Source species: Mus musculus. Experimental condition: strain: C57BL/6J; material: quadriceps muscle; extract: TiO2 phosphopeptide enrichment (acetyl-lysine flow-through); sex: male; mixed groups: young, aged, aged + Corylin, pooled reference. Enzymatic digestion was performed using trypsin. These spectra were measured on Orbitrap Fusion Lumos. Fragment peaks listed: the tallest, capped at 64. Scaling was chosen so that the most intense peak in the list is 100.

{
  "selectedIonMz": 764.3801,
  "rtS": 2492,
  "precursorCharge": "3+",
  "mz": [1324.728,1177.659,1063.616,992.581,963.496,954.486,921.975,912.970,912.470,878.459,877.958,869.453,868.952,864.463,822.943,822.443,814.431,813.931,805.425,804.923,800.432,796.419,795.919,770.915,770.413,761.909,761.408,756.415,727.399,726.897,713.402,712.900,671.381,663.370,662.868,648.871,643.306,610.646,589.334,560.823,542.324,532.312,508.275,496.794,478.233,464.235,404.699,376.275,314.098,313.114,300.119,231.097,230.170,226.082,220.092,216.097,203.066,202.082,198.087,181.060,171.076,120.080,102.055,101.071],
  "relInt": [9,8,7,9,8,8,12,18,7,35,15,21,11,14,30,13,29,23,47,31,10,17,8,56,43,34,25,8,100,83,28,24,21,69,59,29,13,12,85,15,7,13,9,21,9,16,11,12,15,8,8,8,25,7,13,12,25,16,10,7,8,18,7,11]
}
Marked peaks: 220.092 y2 +NS; 992.581 b4; 496.794 b4^2+; 1063.616 b5 +A; 532.312 b5^2+; 560.823 b6^2+ +G; 1177.659 b7 +G; 589.334 b7^2+; 1324.728 b8 +F; 662.868 b8^2+; 726.897 b9^2+ +Q; 770.413 b10^2+ +S; 813.931 b11^2+ +S; 877.958 b12^2+ +Q; 202.082 y2-H2O; 203.066 y2-NH3; 761.408 b10-H2O^2+; 804.923 b11-H2O^2+; 868.952 b12-H2O^2+; 869.453 b12-NH3^2+; 912.470 b13-H2O^2+; 198.087 internal-QS-H2O; 216.097 internal-QS; 231.097 internal-TE; 101.071 Q immonium; 102.055 E immonium; 120.080 F immonium; 230.170 cleaved tag; 663.370 b8^2+ isotope; 727.399 b9^2+ isotope; 761.909 b10-H2O^2+ isotope; 770.915 b10^2+ isotope; 805.425 b11-H2O^2+ isotope; 814.431 b11^2+ isotope
Proposed peptide: (+229.16)-EK(+229.16)FEAGGFQSSQSTENS (prob. 99%)
Modifications: a TMT 6/10/11-plex tag on the N-terminus and a TMT 6/10/11-plex tag on K2
Monoisotopic mass: 2290.1119 Da
Mass error: +2.9 ppm
Share of listed intensity explained: 69%
Bond coverage: 10 of 16
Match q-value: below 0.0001
Residues whose order the peaks leave open: E1-E4, S13-E15, N16-S17